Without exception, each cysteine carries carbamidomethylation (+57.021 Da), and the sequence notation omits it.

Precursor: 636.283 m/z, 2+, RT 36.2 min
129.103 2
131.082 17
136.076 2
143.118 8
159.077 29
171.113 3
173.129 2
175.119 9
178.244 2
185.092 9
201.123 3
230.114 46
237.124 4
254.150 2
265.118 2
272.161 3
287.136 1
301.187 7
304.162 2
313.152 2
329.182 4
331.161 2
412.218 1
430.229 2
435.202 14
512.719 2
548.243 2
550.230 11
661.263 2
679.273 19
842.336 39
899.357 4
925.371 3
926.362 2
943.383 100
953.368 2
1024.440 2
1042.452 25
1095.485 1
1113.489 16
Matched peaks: 175.119 y1; 304.162 y2; 435.202 y3; 550.230 y4; 679.273 y5; 842.336 y6; 943.383 y7; 1042.452 y8; 1113.489 y9; 159.077 b2; 230.114 b3; 329.182 b4; 430.229 b5; 287.136 y2-NH3; 661.263 y5-H2O; 925.371 y7-H2O; 926.362 y7-NH3; 1024.440 y8-H2O; 512.719 y8-H2O++; 1095.485 y9-H2O; 548.243 y9-H2O++; 412.218 b5-H2O; 131.082 a2; 301.187 a4; 143.118 internal AV-CO; 171.113 internal AV; 173.129 internal VT-CO; 201.123 internal VT; 237.124 internal TY-CO; 254.150 internal AVT-H2O; 265.118 internal TY; 272.161 internal AVT; 136.076 imm. Y
Shortlist:
1. SAAVTYEDMER, probability 0.99
Elemental formula: C52H82N14O21S
Intensity explained: 94%
Neutral mass: 1270.551 Da
Order taken from the database: S1-A2

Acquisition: The sample was sourced from Moorella thermoacetica ATCC 39073. Experimental condition: strain: ATCC 39073. Peptides were produced with trypsin as the protease. For these measurements the instrument was Orbitrap Fusion Lumos and fragmentation was done by HCD.